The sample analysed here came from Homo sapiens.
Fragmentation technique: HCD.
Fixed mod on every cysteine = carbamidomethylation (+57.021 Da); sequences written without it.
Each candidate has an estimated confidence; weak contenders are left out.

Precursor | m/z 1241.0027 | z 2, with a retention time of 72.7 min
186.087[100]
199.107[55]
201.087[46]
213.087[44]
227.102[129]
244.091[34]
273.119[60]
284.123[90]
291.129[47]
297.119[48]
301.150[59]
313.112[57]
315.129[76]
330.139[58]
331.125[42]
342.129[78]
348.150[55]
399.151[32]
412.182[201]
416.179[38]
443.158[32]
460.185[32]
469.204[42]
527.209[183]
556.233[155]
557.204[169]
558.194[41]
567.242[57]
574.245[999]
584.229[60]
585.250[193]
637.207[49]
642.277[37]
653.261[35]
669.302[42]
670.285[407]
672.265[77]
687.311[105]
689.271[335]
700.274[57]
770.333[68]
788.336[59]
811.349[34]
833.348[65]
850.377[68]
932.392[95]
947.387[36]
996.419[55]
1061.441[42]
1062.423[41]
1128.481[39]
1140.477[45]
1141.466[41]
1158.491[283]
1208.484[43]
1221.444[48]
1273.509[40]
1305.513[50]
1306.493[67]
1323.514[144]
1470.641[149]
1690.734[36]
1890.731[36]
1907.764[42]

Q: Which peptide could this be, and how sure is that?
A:
1. QMAENIYNDEDPEGSVDPEGQGS [firm]

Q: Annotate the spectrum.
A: 291.129 y3, 348.150 y4, 574.245 y6, 689.271 y7, 788.336 y8, 932.392 y10, 1061.441 y11, 1158.491 y12, 1273.509 y13, 460.185 b4, 687.311 b6, 850.377 b7, 1208.484 b10, 1323.514 b11, 1907.764 b17, 273.119 y3-H2O, 330.139 y4-H2O, 331.125 y4-NH3, 556.233 y6-H2O, 770.333 y8-H2O, 1140.477 y12-H2O, 1141.466 y12-NH3, 443.158 b4-NH3, 557.204 b5-NH3, 669.302 b6-H2O, 670.285 b6-NH3, 833.348 b7-NH3, 947.387 b8-NH3, 1062.423 b9-NH3, 1305.513 b11-H2O, 1306.493 b11-NH3, 1890.731 b17-NH3, 186.087 internal GQ, 199.107 internal PE-CO, 201.087 internal AE, 213.087 internal DP, 227.102 internal PE, 244.091 internal EN, 284.123 internal PEG, 297.119 internal AEN-H2O, 315.129 internal AEN, 342.129 internal EDP, 399.151 internal DPEG, 412.182 internal PEGQ, 469.204 internal PEGQG, 585.250 internal PEGSVD